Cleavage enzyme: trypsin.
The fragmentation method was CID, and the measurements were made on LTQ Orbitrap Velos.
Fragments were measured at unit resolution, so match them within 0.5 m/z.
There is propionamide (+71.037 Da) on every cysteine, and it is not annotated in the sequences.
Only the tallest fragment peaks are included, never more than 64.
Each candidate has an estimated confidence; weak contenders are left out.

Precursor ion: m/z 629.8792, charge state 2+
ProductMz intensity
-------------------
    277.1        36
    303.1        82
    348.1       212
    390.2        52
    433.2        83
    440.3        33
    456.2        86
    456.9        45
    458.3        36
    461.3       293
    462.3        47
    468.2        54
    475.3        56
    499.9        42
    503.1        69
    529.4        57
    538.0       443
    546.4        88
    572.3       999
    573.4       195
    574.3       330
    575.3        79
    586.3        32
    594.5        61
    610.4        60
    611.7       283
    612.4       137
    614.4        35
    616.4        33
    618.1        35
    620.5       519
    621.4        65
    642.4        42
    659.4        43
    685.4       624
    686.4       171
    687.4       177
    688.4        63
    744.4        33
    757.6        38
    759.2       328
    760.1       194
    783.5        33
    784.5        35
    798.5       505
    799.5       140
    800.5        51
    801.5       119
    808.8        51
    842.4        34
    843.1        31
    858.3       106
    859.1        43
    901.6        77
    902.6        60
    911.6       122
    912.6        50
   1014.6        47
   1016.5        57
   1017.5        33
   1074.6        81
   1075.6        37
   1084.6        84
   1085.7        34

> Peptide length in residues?
It has 11 residues.

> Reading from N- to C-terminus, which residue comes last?
Arginine, written R.

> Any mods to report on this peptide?
Modifications to report: none.

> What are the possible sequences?
ALYLILPGKDR
Reliability: near certain

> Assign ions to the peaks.
y5: 572.3
y6: 685.4
parent-H2O++: 620.5
y7: 798.5
y9++: 538.0
b5: 574.3
b4: 461.3
b3: 348.1
y5 isotope: 573.4
b6: 687.4
y6 isotope: 686.4
y7 isotope: 799.5
y8: 911.6
a5: 546.4
y8++: 456.2
b10: 1084.6
a4: 433.2
y9: 1074.6
b5 isotope: 575.3
b6 isotope: 688.4
y4: 475.3
y8 isotope: 912.6
b4 isotope: 462.3
a6: 659.4
y9 isotope: 1075.6
y4-NH3: 458.3
b7: 784.5
b10 isotope: 1085.7

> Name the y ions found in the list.
y4, y5, y6, y7, y8 and y9.